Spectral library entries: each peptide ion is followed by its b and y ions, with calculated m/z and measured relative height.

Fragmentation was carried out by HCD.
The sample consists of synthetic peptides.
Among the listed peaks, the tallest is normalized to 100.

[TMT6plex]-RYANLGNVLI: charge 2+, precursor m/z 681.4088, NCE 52
mz: 132.10 | RelativeIntensity: 20 | label: y1
mz: 245.19 | RelativeIntensity: 17 | label: y2
mz: 344.25 | RelativeIntensity: 100 | label: y3
mz: 386.27 | RelativeIntensity: 61 | label: b1
mz: 424.25 | RelativeIntensity: 25 | label: b5 2+
mz: 452.76 | RelativeIntensity: 68 | label: b6 2+
mz: 509.79 | RelativeIntensity: 41 | label: b7 2+
mz: 549.33 | RelativeIntensity: 10 | label: b2
mz: 620.37 | RelativeIntensity: 29 | label: b3
mz: 734.41 | RelativeIntensity: 76 | label: b4
mz: 847.50 | RelativeIntensity: 12 | label: b5
mz: 904.52 | RelativeIntensity: 29 | label: b6
mz: 1018.56 | RelativeIntensity: 37 | label: b7

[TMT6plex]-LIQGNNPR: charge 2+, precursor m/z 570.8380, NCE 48
mz: 175.12 | RelativeIntensity: 100 | label: y1
mz: 272.17 | RelativeIntensity: 43 | label: y2
mz: 343.25 | RelativeIntensity: 58 | label: b1
mz: 456.34 | RelativeIntensity: 37 | label: b2
mz: 557.28 | RelativeIntensity: 10 | label: y5
mz: 584.40 | RelativeIntensity: 21 | label: b3
mz: 641.42 | RelativeIntensity: 14 | label: b4
mz: 685.34 | RelativeIntensity: 9 | label: y6
mz: 755.46 | RelativeIntensity: 11 | label: b5
mz: 798.42 | RelativeIntensity: 11 | label: y7
mz: 869.50 | RelativeIntensity: 6 | label: b6

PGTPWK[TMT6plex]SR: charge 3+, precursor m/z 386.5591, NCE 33
mz: 155.08 | RelativeIntensity: 21 | label: b2
mz: 175.12 | RelativeIntensity: 10 | label: y1
mz: 256.13 | RelativeIntensity: 6 | label: b3
mz: 262.15 | RelativeIntensity: 1 | label: y2
mz: 310.21 | RelativeIntensity: 4 | label: y3 2+
mz: 403.25 | RelativeIntensity: 13 | label: y4 2+
mz: 451.77 | RelativeIntensity: 89 | label: y5 2+
mz: 502.30 | RelativeIntensity: 18 | label: y6 2+
mz: 530.81 | RelativeIntensity: 100 | label: y7 2+
mz: 805.49 | RelativeIntensity: 1 | label: y4

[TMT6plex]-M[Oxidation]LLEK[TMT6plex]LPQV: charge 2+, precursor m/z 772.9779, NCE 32
mz: 246.14 | RelativeIntensity: 4 | label: y2
mz: 343.20 | RelativeIntensity: 72 | label: y3
mz: 377.21 | RelativeIntensity: 26 | label: b1
mz: 456.28 | RelativeIntensity: 8 | label: y4
mz: 490.29 | RelativeIntensity: 12 | label: b2
mz: 528.34 | RelativeIntensity: 8 | label: y7 2+
mz: 545.34 | RelativeIntensity: 30 | label: b5 2+
mz: 601.88 | RelativeIntensity: 100 | label: b6 2+
mz: 603.37 | RelativeIntensity: 10 | label: b3
mz: 650.41 | RelativeIntensity: 6 | label: b7 2+
mz: 714.44 | RelativeIntensity: 42 | label: b8 2+
mz: 813.54 | RelativeIntensity: 15 | label: y5
mz: 942.58 | RelativeIntensity: 13 | label: y6
mz: 1055.67 | RelativeIntensity: 10 | label: y7
mz: 1089.67 | RelativeIntensity: 6 | label: b5
mz: 1168.75 | RelativeIntensity: 10 | label: y8
mz: 1202.76 | RelativeIntensity: 10 | label: b6

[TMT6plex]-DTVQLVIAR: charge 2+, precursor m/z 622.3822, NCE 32
mz: 175.12 | RelativeIntensity: 93 | label: y1
mz: 246.16 | RelativeIntensity: 7 | label: y2
mz: 345.20 | RelativeIntensity: 47 | label: b1
mz: 359.24 | RelativeIntensity: 7 | label: y3
mz: 446.24 | RelativeIntensity: 20 | label: b2
mz: 458.31 | RelativeIntensity: 7 | label: y4
mz: 545.31 | RelativeIntensity: 27 | label: b3
mz: 571.39 | RelativeIntensity: 13 | label: y5
mz: 673.37 | RelativeIntensity: 80 | label: b4
mz: 699.45 | RelativeIntensity: 20 | label: y6
mz: 786.46 | RelativeIntensity: 100 | label: b5
mz: 798.52 | RelativeIntensity: 20 | label: y7
mz: 885.52 | RelativeIntensity: 93 | label: b6
mz: 899.57 | RelativeIntensity: 60 | label: y8
mz: 998.61 | RelativeIntensity: 40 | label: b7
mz: 1069.65 | RelativeIntensity: 33 | label: b8

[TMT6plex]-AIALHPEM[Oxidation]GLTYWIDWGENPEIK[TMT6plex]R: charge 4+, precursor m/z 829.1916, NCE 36
mz: 175.12 | RelativeIntensity: 13 | label: y1
mz: 301.21 | RelativeIntensity: 7 | label: b1
mz: 323.23 | RelativeIntensity: 2 | label: y3 2+
mz: 368.24 | RelativeIntensity: 22 | label: b5 2+
mz: 414.29 | RelativeIntensity: 11 | label: b2
mz: 416.77 | RelativeIntensity: 2 | label: b6 2+
mz: 436.28 | RelativeIntensity: 6 | label: y5 2+
mz: 481.29 | RelativeIntensity: 18 | label: b7 2+
mz: 485.33 | RelativeIntensity: 40 | label: b3
mz: 493.30 | RelativeIntensity: 15 | label: y6 2+
mz: 532.38 | RelativeIntensity: 3 | label: y2
mz: 554.80 | RelativeIntensity: 8 | label: b8 2+
mz: 557.82 | RelativeIntensity: 2 | label: y7 2+
mz: 583.32 | RelativeIntensity: 11 | label: b9 2+
mz: 586.34 | RelativeIntensity: 8 | label: y8 2+
mz: 598.41 | RelativeIntensity: 100 | label: b4
mz: 639.86 | RelativeIntensity: 8 | label: b10 2+
mz: 645.46 | RelativeIntensity: 3 | label: y3
mz: 679.37 | RelativeIntensity: 57 | label: y9 2+
mz: 690.38 | RelativeIntensity: 6 | label: b11 2+
mz: 735.47 | RelativeIntensity: 51 | label: b5
mz: 736.89 | RelativeIntensity: 19 | label: y10 2+
mz: 771.91 | RelativeIntensity: 5 | label: b12 2+
mz: 793.43 | RelativeIntensity: 25 | label: y11 2+
mz: 860.43 | RelativeIntensity: 8 | label: y19 3+
mz: 864.95 | RelativeIntensity: 3 | label: b13 2+
mz: 871.56 | RelativeIntensity: 11 | label: y5
mz: 886.47 | RelativeIntensity: 32 | label: y12 2+
mz: 921.49 | RelativeIntensity: 2 | label: b14 2+
mz: 968.00 | RelativeIntensity: 26 | label: y13 2+
mz: 979.01 | RelativeIntensity: 4 | label: b15 2+
mz: 985.60 | RelativeIntensity: 7 | label: y6
mz: 1018.53 | RelativeIntensity: 36 | label: y14 2+
mz: 1075.07 | RelativeIntensity: 6 | label: y15 2+
mz: 1103.58 | RelativeIntensity: 17 | label: y16 2+
mz: 1114.64 | RelativeIntensity: 4 | label: y7
mz: 1165.62 | RelativeIntensity: 8 | label: b9
mz: 1171.66 | RelativeIntensity: 13 | label: y8
mz: 1177.10 | RelativeIntensity: 5 | label: y17 2+
mz: 1290.14 | RelativeIntensity: 2 | label: y19 2+
mz: 1357.74 | RelativeIntensity: 11 | label: y9
mz: 1472.77 | RelativeIntensity: 10 | label: y10
mz: 1585.85 | RelativeIntensity: 4 | label: y11
mz: 1771.93 | RelativeIntensity: 2 | label: y12

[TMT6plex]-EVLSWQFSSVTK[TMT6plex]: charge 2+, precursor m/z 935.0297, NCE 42
mz: 359.21 | RelativeIntensity: 100 | label: b1
mz: 376.28 | RelativeIntensity: 28 | label: y1
mz: 458.28 | RelativeIntensity: 70 | label: b2
mz: 477.32 | RelativeIntensity: 32 | label: y2
mz: 571.37 | RelativeIntensity: 43 | label: b3
mz: 576.39 | RelativeIntensity: 10 | label: y3
mz: 658.40 | RelativeIntensity: 38 | label: b4
mz: 663.42 | RelativeIntensity: 12 | label: y4
mz: 750.46 | RelativeIntensity: 14 | label: y5
mz: 844.48 | RelativeIntensity: 8 | label: b5
mz: 897.52 | RelativeIntensity: 13 | label: y6
mz: 972.54 | RelativeIntensity: 14 | label: b6
mz: 1025.58 | RelativeIntensity: 6 | label: y7
mz: 1119.60 | RelativeIntensity: 4 | label: b7
mz: 1206.64 | RelativeIntensity: 2 | label: b8
mz: 1211.66 | RelativeIntensity: 3 | label: y8
mz: 1293.67 | RelativeIntensity: 1 | label: b9
mz: 1298.69 | RelativeIntensity: 3 | label: y9
mz: 1411.78 | RelativeIntensity: 2 | label: y10

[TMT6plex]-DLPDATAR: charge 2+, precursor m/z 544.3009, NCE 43
mz: 175.12 | RelativeIntensity: 67 | label: y1
mz: 246.16 | RelativeIntensity: 9 | label: y2
mz: 315.66 | RelativeIntensity: 1 | label: y6 2+
mz: 345.20 | RelativeIntensity: 97 | label: b1
mz: 347.20 | RelativeIntensity: 4 | label: y3
mz: 418.24 | RelativeIntensity: 100 | label: y4
mz: 458.28 | RelativeIntensity: 53 | label: b2
mz: 533.27 | RelativeIntensity: 5 | label: y5
mz: 555.33 | RelativeIntensity: 3 | label: b3
mz: 630.32 | RelativeIntensity: 19 | label: y6
mz: 670.36 | RelativeIntensity: 64 | label: b4
mz: 741.40 | RelativeIntensity: 18 | label: b5
mz: 743.40 | RelativeIntensity: 43 | label: y7
mz: 842.45 | RelativeIntensity: 6 | label: b6

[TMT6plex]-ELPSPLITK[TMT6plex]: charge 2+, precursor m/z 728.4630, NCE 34
mz: 359.21 | RelativeIntensity: 100 | label: b1
mz: 376.28 | RelativeIntensity: 23 | label: y1
mz: 400.78 | RelativeIntensity: 7 | label: y5 2+
mz: 472.30 | RelativeIntensity: 86 | label: b2
mz: 477.32 | RelativeIntensity: 31 | label: y2
mz: 492.82 | RelativeIntensity: 3 | label: y7 2+
mz: 549.36 | RelativeIntensity: 4 | label: y8 2+
mz: 569.35 | RelativeIntensity: 3 | label: b3
mz: 590.41 | RelativeIntensity: 10 | label: y3
mz: 656.38 | RelativeIntensity: 10 | label: b4
mz: 703.49 | RelativeIntensity: 1 | label: y4
mz: 800.54 | RelativeIntensity: 14 | label: y5
mz: 866.52 | RelativeIntensity: 4 | label: b6
mz: 887.58 | RelativeIntensity: 4 | label: y6
mz: 979.60 | RelativeIntensity: 4 | label: b7
mz: 984.63 | RelativeIntensity: 28 | label: y7
mz: 1097.71 | RelativeIntensity: 3 | label: y8

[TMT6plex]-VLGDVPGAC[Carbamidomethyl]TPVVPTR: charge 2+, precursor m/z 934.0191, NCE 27
mz: 175.12 | RelativeIntensity: 7 | label: y1
mz: 329.24 | RelativeIntensity: 40 | label: b1
mz: 373.22 | RelativeIntensity: 22 | label: y3
mz: 442.32 | RelativeIntensity: 24 | label: b2
mz: 472.29 | RelativeIntensity: 4 | label: y4
mz: 499.34 | RelativeIntensity: 6 | label: b3
mz: 577.80 | RelativeIntensity: 2 | label: y11 2+
mz: 614.37 | RelativeIntensity: 100 | label: b4
mz: 668.41 | RelativeIntensity: 11 | label: y6
mz: 713.44 | RelativeIntensity: 76 | label: b5
mz: 769.90 | RelativeIntensity: 2 | label: y15 2+
mz: 929.49 | RelativeIntensity: 5 | label: y8
mz: 938.55 | RelativeIntensity: 4 | label: b8
mz: 1057.55 | RelativeIntensity: 4 | label: y10
mz: 1098.58 | RelativeIntensity: 5 | label: b9
mz: 1154.60 | RelativeIntensity: 86 | label: y11
mz: 1199.63 | RelativeIntensity: 9 | label: b10
mz: 1253.67 | RelativeIntensity: 62 | label: y12
mz: 1368.69 | RelativeIntensity: 5 | label: y13
mz: 1395.75 | RelativeIntensity: 2 | label: b12
mz: 1425.72 | RelativeIntensity: 22 | label: y14
mz: 1494.82 | RelativeIntensity: 17 | label: b13
mz: 1538.80 | RelativeIntensity: 30 | label: y15

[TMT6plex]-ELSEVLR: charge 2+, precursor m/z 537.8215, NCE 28
mz: 175.12 | RelativeIntensity: 100 | label: y1
mz: 288.20 | RelativeIntensity: 5 | label: y2
mz: 359.21 | RelativeIntensity: 26 | label: b1
mz: 387.27 | RelativeIntensity: 58 | label: y3
mz: 472.30 | RelativeIntensity: 7 | label: b2
mz: 516.31 | RelativeIntensity: 11 | label: y4
mz: 559.33 | RelativeIntensity: 9 | label: b3
mz: 603.35 | RelativeIntensity: 11 | label: y5
mz: 688.37 | RelativeIntensity: 86 | label: b4
mz: 716.43 | RelativeIntensity: 30 | label: y6
mz: 787.44 | RelativeIntensity: 94 | label: b5
mz: 900.52 | RelativeIntensity: 79 | label: b6